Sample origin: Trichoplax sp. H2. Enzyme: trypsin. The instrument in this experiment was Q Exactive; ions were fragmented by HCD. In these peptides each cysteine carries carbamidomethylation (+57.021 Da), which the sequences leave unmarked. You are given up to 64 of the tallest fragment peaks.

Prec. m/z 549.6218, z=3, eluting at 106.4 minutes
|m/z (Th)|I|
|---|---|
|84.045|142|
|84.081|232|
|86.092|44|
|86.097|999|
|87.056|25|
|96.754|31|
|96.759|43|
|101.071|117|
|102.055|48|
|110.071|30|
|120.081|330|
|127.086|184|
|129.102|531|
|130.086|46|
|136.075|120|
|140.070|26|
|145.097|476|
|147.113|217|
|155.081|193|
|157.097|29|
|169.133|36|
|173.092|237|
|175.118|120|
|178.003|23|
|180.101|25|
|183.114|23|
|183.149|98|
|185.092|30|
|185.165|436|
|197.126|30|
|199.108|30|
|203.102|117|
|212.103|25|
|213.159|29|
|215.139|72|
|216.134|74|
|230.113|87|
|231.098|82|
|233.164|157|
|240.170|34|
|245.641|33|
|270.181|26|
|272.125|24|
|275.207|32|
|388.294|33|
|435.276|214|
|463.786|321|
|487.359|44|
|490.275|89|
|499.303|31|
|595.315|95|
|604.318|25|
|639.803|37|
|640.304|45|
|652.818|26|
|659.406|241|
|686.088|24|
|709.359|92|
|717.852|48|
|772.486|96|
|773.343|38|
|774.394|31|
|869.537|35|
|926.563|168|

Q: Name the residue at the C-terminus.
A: Arginine, i.e. R.

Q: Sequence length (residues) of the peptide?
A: 15 residues long.

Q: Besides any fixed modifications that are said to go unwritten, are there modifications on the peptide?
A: Negative.

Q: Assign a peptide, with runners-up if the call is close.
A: VIGVSKDTENNPAFR
P(correct): 99%
Also possible: none

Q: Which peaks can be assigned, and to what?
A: 84.045 = imm(E-H2O) | 84.081 = imm(K-NH3) | 86.097 = imm(L/I) | 87.056 = imm(N) | 102.055 = imm(E) | 120.081 = imm(F) | 175.118 = y1 | 185.165 = a2 | 213.159 = b2 | 245.641 = y4^2 | 270.181 = b3 | 490.275 = y4 | 604.318 = y5 | 639.803 = y11^2 | 640.304 = y11^2 isotope | 717.852 = y13^2 | 774.394 = y14^2
Probable second peptide in the scan: TAGPIGDVLKK, 2+, precursor 549.83. Ions: 147.113 = y1 | 173.092 = b2 | 230.113 = b3 | 275.207 = y2 | 388.294 = y3 | 487.359 = y4 | 659.406 = y6 | 772.486 = y7 | 926.563 = y9